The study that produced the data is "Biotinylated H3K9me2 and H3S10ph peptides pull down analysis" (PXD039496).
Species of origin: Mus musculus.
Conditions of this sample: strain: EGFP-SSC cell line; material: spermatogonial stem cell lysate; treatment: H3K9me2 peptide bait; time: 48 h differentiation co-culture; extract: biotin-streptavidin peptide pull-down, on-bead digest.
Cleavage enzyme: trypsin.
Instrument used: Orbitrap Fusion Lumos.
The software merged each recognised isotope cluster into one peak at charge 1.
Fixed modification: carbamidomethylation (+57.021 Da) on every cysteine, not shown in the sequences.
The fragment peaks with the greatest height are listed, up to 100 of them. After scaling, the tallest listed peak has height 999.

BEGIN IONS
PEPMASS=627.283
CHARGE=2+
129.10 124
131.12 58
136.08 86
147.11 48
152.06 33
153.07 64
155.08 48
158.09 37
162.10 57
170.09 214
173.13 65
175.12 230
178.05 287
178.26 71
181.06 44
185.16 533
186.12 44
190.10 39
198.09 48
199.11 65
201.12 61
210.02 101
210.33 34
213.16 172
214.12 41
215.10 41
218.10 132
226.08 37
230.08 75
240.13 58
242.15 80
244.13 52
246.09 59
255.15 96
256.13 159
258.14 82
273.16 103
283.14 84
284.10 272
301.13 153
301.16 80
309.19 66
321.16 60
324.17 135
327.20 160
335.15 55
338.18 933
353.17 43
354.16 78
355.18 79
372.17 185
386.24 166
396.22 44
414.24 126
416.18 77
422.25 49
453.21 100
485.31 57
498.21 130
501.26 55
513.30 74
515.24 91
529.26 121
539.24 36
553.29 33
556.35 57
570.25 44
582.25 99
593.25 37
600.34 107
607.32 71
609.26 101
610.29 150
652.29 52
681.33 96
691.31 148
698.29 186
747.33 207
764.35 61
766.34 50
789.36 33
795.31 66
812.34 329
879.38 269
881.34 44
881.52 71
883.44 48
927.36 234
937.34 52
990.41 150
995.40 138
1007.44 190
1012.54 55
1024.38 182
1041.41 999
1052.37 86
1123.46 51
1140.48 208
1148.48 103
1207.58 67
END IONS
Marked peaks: immonium Y at 136.08 | y1-NH3 at 158.09 | y1 at 175.12 | a2 at 185.16 | b2 at 213.16 | b3-H2O at 309.19 | b3 at 327.20 | y2 at 335.15 | y3 at 498.21 | y5 at 698.29 | y6-NH3 at 795.31 | y6 at 812.34 | y7 at 927.36 | y8-NH3 at 1024.38 | y8 at 1041.41 | y9 at 1140.48
Suggested sequence: IVNDNAT(fo)YCR 90%
PTMs: formylation on T7
Theoretical neutral mass: 1252.5506 Da
Explained intensity: 31%
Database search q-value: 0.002
Species: Mus musculus
Observed mass: 1252.551 Da
Stretches of unproven order: A6-T7